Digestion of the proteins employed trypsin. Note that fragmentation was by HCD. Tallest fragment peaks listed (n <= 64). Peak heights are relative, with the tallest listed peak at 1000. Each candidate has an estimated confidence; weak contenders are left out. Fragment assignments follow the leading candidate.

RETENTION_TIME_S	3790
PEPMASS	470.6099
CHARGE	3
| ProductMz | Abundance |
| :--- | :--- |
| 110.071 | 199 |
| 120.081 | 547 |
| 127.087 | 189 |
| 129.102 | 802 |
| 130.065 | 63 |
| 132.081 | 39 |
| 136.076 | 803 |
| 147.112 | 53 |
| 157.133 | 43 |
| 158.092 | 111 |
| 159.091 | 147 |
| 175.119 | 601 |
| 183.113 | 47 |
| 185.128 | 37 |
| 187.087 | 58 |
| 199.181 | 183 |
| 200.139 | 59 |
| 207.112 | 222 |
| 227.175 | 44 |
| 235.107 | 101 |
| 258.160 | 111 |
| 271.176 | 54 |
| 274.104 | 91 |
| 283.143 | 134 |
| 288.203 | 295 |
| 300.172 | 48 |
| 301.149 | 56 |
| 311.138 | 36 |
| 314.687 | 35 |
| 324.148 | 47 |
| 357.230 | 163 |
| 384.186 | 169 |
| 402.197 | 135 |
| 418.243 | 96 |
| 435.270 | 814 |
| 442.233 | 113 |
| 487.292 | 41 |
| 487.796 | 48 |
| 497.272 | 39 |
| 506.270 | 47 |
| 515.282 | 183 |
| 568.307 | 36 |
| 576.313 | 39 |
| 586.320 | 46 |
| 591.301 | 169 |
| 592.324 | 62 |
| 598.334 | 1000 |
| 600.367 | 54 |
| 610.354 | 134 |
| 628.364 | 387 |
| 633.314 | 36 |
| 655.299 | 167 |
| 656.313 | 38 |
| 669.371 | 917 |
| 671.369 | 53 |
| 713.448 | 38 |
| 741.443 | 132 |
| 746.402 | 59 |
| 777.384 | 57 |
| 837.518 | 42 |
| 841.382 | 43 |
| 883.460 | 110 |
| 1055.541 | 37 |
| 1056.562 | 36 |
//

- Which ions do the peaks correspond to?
  175.12 → y_1
288.20 → y_2
435.27 → y_3
598.33 → y_4
669.37 → y_5
1055.54 → y_9
592.32 → y_10(2+)
227.18 → b_2
628.36 → b_6
314.69 → b_6(2+)
741.44 → b_7
158.09 → y_1-NH3
271.18 → y_2-NH3
418.24 → y_3-NH3
610.35 → b_6-H2O
199.18 → a_2
600.37 → a_6
157.13 → int. LA-CO
185.13 → int. LA
207.11 → int. AY-CO
235.11 → int. AY
274.10 → int. GDT
283.14 → int. YF-CO
301.15 → int. KGD
311.14 → int. YF
402.20 → int. KGDT
120.08 → immonium F
136.08 → immonium Y

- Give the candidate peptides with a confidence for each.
  ILKGDTLAYFLR (99%)

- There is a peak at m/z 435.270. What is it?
  At m/z 435.270 the ion is y_3, which denotes the last 3 residues (FLR), charge 1+.

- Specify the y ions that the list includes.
  y1, y2, y3, y4, y5, y9 and y10.

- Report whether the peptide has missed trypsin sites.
  The enzyme failed to cut after K3, giving a count of 1.

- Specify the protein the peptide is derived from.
  LRP2-binding protein (LRP2BP, Q9P2M1), residues 54 to 65.